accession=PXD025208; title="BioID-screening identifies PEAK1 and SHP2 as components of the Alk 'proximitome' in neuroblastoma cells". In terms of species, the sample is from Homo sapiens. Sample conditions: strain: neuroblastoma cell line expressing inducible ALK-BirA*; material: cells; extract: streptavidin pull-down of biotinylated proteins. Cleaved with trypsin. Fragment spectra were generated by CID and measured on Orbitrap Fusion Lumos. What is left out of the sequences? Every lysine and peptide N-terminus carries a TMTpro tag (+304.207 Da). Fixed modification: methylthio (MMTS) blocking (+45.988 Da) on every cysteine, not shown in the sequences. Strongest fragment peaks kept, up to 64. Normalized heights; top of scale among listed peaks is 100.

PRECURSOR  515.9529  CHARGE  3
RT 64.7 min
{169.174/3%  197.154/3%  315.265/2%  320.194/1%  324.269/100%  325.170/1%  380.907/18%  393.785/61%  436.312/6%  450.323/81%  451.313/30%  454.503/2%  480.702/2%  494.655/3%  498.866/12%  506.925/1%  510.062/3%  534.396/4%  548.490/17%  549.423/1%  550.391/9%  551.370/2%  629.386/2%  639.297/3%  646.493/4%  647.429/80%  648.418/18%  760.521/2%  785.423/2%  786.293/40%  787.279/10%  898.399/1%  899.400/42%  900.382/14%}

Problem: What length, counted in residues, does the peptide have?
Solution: Number of residues: 9.

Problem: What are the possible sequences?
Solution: GGCAM(ox)LPVK (firm, 99%)

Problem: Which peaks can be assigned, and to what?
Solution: y_3 = 647.429, b_6 = 899.400, b_5 = 786.293, y_1 = 451.313, y_2 = 550.391, b_4 = 639.297, y_4 = 760.521

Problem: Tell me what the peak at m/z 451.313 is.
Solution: The peak at m/z 451.313 is the ion y_1, which here means the last residue (K), charge 1+.

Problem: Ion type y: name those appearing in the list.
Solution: y1, y2, y3 and y4.

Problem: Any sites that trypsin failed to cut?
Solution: It has none.

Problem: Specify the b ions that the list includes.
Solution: b4, b5 and b6.